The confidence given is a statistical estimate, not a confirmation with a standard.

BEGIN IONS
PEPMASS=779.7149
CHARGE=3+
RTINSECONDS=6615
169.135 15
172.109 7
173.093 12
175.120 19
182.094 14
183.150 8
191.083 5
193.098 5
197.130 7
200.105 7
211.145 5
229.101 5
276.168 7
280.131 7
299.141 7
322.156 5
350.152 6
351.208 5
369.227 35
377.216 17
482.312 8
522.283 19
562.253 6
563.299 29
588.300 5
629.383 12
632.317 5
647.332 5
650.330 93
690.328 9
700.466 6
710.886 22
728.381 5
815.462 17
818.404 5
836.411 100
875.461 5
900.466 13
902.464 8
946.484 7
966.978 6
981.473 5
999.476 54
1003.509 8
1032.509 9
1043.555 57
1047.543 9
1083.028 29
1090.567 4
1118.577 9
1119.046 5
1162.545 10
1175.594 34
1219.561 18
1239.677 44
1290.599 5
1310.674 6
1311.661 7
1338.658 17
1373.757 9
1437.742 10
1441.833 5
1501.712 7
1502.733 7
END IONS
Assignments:
175.12 → y1
276.17 → y2
377.22 → y3
563.30 → y4
650.33 → y5
836.41 → y6
999.48 → y7
1162.55 → y8
1219.56 → y9
1290.60 → y10
902.46 → y14²⁺
966.98 → y15²⁺
1032.51 → y16²⁺
1083.03 → y17²⁺
173.09 → b2
690.33 → b6
900.47 → b8
1047.54 → b9
1118.58 → b10
1175.59 → b11
588.30 → b11²⁺
1338.66 → b12
1501.71 → b13
632.32 → y5-H2O
818.40 → y6-H2O
981.47 → y7-H2O
183.15 → int. PI-CO
211.15 → int. PI
322.16 → int. YW-CO
350.15 → int. YW
Best match: TATMERPIFAGYYWSWTTR (prob. 99%)
Matched intensity: 59% | Cleavages seen: 16 of 18 | Observed mass: 2336.123 Da | Residues the ladder does not order: T1-A2, P7-I8

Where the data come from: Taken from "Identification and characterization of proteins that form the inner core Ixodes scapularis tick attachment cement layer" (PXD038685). Species listed for the study: Ixodes scapularis and Oryctolagus cuniculus. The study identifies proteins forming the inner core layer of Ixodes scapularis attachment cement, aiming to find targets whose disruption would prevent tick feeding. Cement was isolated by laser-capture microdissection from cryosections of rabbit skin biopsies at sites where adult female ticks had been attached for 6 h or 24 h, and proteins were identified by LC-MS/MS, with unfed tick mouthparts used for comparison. Conditions of this sample: extract: urea protein extract, trypsin digest. Digested with trypsin. MS used: Q Exactive HF.